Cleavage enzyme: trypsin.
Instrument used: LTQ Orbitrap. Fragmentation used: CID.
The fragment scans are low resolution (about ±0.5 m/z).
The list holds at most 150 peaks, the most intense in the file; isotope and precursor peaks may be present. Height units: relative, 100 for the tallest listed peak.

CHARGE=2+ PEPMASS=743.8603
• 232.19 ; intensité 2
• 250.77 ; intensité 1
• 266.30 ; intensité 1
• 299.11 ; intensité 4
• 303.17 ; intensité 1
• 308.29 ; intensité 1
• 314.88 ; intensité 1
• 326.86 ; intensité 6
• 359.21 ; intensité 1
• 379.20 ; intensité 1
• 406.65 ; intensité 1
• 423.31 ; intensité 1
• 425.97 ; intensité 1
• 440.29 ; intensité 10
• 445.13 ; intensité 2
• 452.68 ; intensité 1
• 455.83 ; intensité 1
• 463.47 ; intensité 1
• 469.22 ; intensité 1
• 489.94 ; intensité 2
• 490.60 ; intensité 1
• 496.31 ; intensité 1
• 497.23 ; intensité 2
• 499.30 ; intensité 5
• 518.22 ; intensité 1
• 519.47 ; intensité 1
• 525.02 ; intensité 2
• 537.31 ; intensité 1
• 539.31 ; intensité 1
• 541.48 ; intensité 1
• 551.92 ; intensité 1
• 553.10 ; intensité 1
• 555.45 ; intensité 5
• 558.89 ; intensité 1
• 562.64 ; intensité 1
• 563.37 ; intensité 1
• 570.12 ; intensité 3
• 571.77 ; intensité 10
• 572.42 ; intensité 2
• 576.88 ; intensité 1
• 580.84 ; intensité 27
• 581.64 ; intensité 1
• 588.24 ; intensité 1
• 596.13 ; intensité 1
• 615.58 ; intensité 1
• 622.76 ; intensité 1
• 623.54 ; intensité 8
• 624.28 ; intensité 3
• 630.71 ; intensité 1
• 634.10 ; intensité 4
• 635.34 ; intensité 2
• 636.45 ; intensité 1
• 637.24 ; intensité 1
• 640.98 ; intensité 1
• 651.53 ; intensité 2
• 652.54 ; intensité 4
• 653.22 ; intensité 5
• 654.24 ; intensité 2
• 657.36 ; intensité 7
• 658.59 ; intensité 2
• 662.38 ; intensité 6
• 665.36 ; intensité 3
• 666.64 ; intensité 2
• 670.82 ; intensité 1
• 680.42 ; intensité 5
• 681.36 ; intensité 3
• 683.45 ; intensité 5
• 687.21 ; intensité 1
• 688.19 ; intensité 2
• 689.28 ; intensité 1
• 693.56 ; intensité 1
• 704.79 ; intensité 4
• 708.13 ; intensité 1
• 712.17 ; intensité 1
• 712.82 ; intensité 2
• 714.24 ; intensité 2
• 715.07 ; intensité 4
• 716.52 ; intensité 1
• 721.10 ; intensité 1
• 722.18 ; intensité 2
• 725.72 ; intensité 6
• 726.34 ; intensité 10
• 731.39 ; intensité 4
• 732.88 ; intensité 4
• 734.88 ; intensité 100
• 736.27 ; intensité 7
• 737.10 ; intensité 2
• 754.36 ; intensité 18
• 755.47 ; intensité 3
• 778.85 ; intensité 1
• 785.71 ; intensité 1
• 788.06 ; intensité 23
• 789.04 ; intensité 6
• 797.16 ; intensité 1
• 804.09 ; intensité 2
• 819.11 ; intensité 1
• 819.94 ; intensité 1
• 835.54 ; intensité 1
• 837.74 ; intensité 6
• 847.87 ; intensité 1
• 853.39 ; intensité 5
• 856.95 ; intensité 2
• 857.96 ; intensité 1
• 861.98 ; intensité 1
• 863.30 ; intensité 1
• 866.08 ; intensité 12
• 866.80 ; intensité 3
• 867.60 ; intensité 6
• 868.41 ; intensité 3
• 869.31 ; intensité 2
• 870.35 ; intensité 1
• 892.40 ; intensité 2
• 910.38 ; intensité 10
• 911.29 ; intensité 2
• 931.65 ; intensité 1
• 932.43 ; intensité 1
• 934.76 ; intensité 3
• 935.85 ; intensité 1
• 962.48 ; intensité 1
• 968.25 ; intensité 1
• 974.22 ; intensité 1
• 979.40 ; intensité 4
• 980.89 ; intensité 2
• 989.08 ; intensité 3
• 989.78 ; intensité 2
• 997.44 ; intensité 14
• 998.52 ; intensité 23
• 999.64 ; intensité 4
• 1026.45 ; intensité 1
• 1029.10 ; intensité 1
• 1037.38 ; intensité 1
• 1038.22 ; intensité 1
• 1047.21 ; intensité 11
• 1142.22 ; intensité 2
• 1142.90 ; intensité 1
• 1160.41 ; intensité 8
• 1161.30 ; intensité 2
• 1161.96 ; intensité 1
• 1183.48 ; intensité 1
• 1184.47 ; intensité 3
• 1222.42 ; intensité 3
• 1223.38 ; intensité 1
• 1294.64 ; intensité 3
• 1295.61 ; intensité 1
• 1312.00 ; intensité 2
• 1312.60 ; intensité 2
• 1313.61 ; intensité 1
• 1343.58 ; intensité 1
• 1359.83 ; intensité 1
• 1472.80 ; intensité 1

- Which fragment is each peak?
  a2 = 299.11 | b2 = 326.86 | y3 = 440.29 | y9 2+ = 499.30 | y10-H2O 2+ = 571.77 | y10 2+ = 580.84 | b5 = 634.10 | y11 2+ = 662.38 | y5-H2O = 665.36 | y5 = 683.45 | precursor-H2O 2+ = 734.88 | y6-H2O = 736.27 | y6-H2O isotope = 737.10 | y6 = 754.36 | y6 isotope = 755.47 | b7 = 804.09 | y7 = 853.39 | y8-H2O = 892.40 | y8 = 910.38 | y8 isotope = 911.29 | y9-H2O = 979.40 | y9 = 997.44 | b9 = 1047.21 | y10 = 1160.41 | y10 isotope = 1161.30 | b10 = 1184.47 | b11-H2O = 1294.64 | b11-H2O isotope = 1295.61

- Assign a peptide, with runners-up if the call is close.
  YYYSGVAQDHKR 99%

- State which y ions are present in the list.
  y3, y5, y6, y7, y8, y9, y10 and y11.